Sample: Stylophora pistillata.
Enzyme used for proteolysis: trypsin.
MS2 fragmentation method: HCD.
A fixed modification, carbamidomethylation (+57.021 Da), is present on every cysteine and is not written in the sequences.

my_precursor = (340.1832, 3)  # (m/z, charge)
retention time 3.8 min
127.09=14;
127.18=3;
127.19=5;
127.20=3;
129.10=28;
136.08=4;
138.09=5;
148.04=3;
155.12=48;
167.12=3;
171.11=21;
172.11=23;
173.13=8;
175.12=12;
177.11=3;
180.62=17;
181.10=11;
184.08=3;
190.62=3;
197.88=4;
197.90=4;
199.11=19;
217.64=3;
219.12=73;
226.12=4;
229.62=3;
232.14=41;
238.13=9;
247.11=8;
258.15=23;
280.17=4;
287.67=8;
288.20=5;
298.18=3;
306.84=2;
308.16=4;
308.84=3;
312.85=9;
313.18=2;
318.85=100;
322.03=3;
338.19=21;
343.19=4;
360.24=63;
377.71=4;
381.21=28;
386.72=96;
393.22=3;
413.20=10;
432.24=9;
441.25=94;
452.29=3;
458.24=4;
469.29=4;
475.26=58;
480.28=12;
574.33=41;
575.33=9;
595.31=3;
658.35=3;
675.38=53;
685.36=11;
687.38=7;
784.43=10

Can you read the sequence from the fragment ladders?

Precursor (3+) at m/z 340.1832: neutral mass 1017.528 Da.

y series (read from the C-terminus; start 19.018, water plus a proton):
y1 175.12: +156.10 = R
y2 232.14: +57.02 = G
y3 360.24: +128.10 = K
y4 475.26: +115.02 = D
y5 574.33: +99.07 = V
y6 675.38: +101.05 = T
How far from the last y ion to MH+? 343.16 = a gap, left open

Sequence with mass gaps: <343.16>TVDKGR.

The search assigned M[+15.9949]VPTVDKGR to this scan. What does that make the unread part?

343.16 Da is M[+15.9949]VP, whose residues add up to 343.157.
Peptide mass: 1017.528 Da (calculated).

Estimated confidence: secure
Fragment annotation:
ion	m/z
internal PT-CO	171.11
y3-NH3++	172.11
y1	175.12
y3++	180.62
internal PT-H2O	181.10
internal PT	199.11
a2	219.12
y4-NH3++	229.62
y2	232.14
y4++	238.13
b2	247.11
y7+++	258.15
b3-CH4SO	280.17
y5++	287.67
internal VPT	298.18
p-CH4SO+++	318.85
y6++	338.19
y3	360.24
y7-H2O++	377.71
b4-CH4SO	381.21
y7++	386.72
internal PTVD	413.20
y4-NH3	458.24
y4	475.26
b5-CH4SO	480.28
y5	574.33
b6-CH4SO	595.31
y6-NH3	658.35
y6	675.38